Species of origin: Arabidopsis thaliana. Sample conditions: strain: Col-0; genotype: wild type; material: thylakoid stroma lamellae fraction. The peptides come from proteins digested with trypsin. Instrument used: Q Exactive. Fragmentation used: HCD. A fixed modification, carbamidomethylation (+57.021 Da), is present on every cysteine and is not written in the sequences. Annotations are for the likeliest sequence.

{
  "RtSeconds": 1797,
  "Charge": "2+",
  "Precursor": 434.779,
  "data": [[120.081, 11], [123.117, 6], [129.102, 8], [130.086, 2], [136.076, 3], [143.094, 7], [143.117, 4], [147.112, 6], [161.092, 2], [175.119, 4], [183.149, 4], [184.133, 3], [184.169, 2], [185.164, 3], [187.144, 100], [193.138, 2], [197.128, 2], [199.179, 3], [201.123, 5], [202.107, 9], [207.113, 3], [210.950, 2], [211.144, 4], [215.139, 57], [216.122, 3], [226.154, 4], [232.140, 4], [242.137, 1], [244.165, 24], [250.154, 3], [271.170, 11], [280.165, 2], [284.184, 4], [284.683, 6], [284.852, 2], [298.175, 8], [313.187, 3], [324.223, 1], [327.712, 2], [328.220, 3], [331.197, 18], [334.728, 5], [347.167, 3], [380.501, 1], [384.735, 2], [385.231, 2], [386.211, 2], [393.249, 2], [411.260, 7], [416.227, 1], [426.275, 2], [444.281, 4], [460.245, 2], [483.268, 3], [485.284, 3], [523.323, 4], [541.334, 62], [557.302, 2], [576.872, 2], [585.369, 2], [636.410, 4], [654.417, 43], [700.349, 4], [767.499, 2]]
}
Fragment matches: 147.112 [y1] | 244.165 [y2] | 331.197 [y3] | 444.281 [y4] | 541.334 [y5] | 271.170 [y5^2] | 654.417 [y6] | 327.712 [y6^2] | 767.499 [y7] | 215.139 [b2] | 328.220 [b3] | 129.102 [y1-H2O] | 130.086 [y1-NH3] | 226.154 [y2-H2O] | 313.187 [y3-H2O] | 426.275 [y4-H2O] | 523.323 [y5-H2O] | 636.410 [y6-H2O] | 197.128 [b2-H2O] | 187.144 [a2] | 183.149 [LP-CO internal] | 201.123 [LS internal] | 211.144 [LP internal] | 280.165 [PLS-H2O internal] | 298.175 [PLS internal] | 411.260 [LPLS internal]
Candidate peptides:
#1 TLLPLSPK	confident
Modifications: none
Elemental formula: C41H73N9O11
Theoretical neutral mass: 867.5430 Da
Backbone bonds with an ion: 7 of 7
Cleavage: one end was not made by the enzyme
Residues the ladder does not order: none